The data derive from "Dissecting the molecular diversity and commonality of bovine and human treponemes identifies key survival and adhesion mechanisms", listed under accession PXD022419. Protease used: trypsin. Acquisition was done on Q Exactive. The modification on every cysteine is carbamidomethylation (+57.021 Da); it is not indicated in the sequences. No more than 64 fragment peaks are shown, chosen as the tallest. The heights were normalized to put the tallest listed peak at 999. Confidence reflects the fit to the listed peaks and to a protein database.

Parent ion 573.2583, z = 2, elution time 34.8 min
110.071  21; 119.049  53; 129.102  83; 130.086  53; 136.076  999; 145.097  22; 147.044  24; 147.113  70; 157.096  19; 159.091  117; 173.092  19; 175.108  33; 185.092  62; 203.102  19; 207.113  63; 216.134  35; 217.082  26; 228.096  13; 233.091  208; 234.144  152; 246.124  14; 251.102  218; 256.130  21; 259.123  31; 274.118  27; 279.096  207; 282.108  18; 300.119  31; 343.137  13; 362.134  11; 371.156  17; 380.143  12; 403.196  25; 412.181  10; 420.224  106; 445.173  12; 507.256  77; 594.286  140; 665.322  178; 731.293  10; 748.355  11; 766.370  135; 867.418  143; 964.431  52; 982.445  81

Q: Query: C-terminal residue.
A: It is lysine (K).

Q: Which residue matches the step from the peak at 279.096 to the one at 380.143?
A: The spacing of 101.047 matches threonine (T), whose residue mass is 101.048.

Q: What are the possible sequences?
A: YDTTASSWSK (prob. 99%)

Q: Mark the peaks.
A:
| m/z | ion |
|---|---|
| 129.102 | y1-H2O |
| 130.086 | y1-NH3 |
| 136.076 | Imm-Y |
| 145.097 | TA-CO internal |
| 147.113 | y1 |
| 159.091 | Imm-W |
| 173.092 | TA internal |
| 175.108 | TT-CO internal |
| 185.092 | TT-H2O internal |
| 203.102 | TT internal |
| 216.134 | y2-H2O |
| 217.082 | DT internal |
| 234.144 | y2 |
| 246.124 | SW-CO internal |
| 251.102 | a2 |
| 274.118 | SW internal |
| 279.096 | b2 |
| 362.134 | b3-H2O |
| 380.143 | b3 |
| 403.196 | y3-NH3 |
| 420.224 | y3 |
| 507.256 | y4 |
| 594.286 | y5 |
| 665.322 | y6 |
| 748.355 | y7-H2O |
| 766.370 | y7 |
| 867.418 | y8 |
| 964.431 | y9-H2O |
| 982.445 | y9 |

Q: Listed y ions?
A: y1, y2, y3, y4, y5, y6, y7, y8 and y9.

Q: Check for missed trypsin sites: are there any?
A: It has none.